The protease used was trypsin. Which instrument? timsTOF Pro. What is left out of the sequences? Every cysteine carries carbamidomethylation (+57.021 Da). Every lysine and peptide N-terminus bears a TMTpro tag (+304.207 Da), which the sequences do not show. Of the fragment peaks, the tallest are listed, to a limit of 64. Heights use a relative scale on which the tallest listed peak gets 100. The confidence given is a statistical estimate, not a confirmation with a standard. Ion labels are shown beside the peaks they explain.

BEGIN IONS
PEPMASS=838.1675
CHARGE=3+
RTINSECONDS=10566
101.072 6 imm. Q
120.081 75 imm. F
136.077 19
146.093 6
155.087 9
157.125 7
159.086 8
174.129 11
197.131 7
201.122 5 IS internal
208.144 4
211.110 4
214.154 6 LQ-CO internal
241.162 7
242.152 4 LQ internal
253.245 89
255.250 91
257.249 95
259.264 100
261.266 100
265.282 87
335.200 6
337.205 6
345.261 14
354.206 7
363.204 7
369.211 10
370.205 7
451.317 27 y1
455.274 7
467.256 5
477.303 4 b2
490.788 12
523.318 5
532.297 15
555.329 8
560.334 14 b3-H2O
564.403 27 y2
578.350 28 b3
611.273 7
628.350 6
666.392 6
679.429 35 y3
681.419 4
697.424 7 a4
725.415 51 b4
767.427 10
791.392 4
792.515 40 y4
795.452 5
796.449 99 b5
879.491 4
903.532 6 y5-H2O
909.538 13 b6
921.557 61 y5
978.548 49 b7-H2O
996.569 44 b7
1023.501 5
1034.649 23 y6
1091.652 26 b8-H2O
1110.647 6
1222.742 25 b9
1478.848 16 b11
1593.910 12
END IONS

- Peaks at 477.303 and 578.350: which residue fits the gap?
  The gap equals 101.047 and corresponds to threonine (T), which has a residue mass of 101.048.

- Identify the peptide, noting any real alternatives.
  TATFAISILQQIELDLK
ID confidence: 99%
Other contenders: -

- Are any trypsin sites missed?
  No.

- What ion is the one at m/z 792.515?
  Assignment for m/z 792.515: y4, i.e. the last 4 residues (LDLK), charge 1+.

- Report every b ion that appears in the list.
  b2, b3, b4, b5, b6, b7, b9 and b11.

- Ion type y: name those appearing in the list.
  y1, y2, y3, y4, y5 and y6.